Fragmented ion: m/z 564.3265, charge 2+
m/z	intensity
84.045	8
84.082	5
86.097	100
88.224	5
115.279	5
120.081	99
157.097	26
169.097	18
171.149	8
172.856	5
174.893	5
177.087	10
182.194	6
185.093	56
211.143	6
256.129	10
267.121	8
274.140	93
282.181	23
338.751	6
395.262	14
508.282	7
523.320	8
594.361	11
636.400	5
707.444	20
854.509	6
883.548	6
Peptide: IPALLQAFPSA, 0.99
Bonds covered: 7 of 10
Organism: Sordaria macrospora
Neutral mass: 1126.638 Da
Labelled peaks: 177.09 -> y2 | 274.14 -> y3 | 211.14 -> b2 | 282.18 -> b3 | 395.26 -> b4 | 636.40 -> b6 | 707.44 -> b7 | 854.51 -> b8 | 256.13 -> y3-H2O | 157.10 -> int. PS-CO | 169.10 -> int. PA | 185.09 -> int. PS | 523.32 -> int. PALLQ | 594.36 -> int. PALLQA | 84.05 -> immonium Q-NH3 | 86.10 -> immonium L/I | 120.08 -> immonium F

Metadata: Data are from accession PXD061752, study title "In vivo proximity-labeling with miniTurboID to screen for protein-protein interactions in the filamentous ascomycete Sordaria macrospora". Sample organism: Sordaria macrospora. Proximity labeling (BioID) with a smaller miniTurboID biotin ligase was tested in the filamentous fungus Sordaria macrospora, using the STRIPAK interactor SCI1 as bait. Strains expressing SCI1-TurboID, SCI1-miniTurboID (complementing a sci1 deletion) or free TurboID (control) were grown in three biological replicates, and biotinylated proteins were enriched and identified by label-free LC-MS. Sample details: material: mycelium, biotin affinity-enriched proteins; medium: Biomalt maize medium. Proteins were proteolysed with trypsin. For these measurements the instrument was Q Exactive HF. Multiply charged fragments may be listed at their singly charged m/z, since the data were charge-deconvoluted.